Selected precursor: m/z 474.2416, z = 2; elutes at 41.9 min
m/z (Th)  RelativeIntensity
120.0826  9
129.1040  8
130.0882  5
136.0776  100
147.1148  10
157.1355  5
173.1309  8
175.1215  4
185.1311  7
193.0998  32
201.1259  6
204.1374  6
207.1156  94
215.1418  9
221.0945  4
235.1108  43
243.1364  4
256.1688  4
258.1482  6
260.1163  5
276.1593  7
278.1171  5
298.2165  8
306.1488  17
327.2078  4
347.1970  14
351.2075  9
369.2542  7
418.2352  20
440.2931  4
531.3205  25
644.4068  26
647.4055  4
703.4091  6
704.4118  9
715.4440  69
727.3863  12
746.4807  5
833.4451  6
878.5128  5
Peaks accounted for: 147.1148: y1 +K | 204.1374: y2 +G | 351.2075: y3 +F | 727.3863: y7 | 221.0945: b2 +GY | 278.1171: b3 +G | 129.1040: y1-H2O | 130.0882: y1-NH3 | 193.0998: a2 | 120.0826: imm(F) | 136.0776: imm(Y)
Possible peptides: {"GYGGYVFGK": 0.75}

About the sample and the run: Digestion protease: trypsin. Mass spectrometer: Q Exactive HF-X. Fragmentation method: HCD.